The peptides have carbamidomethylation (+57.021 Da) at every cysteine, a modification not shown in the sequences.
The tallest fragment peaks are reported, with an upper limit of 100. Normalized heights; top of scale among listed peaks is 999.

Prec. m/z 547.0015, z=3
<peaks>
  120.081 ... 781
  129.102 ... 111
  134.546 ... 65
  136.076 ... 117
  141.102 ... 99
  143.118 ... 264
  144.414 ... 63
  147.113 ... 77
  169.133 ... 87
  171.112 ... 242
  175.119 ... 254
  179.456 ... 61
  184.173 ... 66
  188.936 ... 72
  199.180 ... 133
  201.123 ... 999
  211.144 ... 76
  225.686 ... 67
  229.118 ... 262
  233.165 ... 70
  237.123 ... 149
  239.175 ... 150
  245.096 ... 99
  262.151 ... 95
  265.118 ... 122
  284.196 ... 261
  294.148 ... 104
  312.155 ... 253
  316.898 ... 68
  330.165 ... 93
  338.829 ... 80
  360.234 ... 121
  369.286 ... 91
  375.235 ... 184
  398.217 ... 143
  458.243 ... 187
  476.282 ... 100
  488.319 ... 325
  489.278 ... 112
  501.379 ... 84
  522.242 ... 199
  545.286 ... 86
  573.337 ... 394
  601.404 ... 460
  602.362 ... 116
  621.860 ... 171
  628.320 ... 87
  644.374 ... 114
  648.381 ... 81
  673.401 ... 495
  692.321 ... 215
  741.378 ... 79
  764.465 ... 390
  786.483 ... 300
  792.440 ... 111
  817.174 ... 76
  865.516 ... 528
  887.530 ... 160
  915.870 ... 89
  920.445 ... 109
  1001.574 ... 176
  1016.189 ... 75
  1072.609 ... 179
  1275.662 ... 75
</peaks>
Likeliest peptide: LGLLGLANTLAIEGRK
Est. probability: 99%
Monoisotopic mass: 1637.9828 Da
Precursor error: -0.1 ppm
Cleavages seen: 12 of 15
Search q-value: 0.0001
Protein: Peroxisomal multifunctional enzyme type 2 (HSD17B4, A0A671UV56)
Taxon: Sparus aurata
Precursor neutral mass: 1637.983 Da
Residues the ladder does not order: L1-G2, G5-L6, G14-R15
Ion assignments: 147.113 (y(1)+) | 360.234 (y(3)+) | 489.278 (y(4)+) | 602.362 (y(5)+) | 673.401 (y(6)+) | 786.483 (y(7)+) | 887.530 (y(8)+) | 1001.574 (y(9)+) | 1072.609 (y(10)+) | 621.860 (y(12)++) | 171.112 (b(2)+) | 284.196 (b(3)+) | 129.102 (y(1)-H2O+) | 143.118 (a(2)+)
Apparently also in the isolation window: DITYLILSR (2+, m/z 547.32): 175.119 (y(1)+) | 229.118 (b(2)+) | 262.151 (y(2)+) | 330.165 (b(3)+) | 375.235 (y(3)+) | 488.319 (y(4)+) | 601.404 (y(5)+) | 764.465 (y(6)+) | 865.516 (y(7)+)

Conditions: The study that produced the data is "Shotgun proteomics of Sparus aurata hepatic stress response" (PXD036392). The sample was taken from Sparus aurata. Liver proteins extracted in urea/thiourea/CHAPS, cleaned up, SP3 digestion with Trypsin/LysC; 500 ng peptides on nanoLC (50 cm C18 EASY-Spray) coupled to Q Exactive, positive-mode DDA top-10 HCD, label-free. Conditions of this sample: material: liver; trial: overcrowding; time: 54 days. Digestion of the proteins employed trypsin. Which instrument? Q Exactive.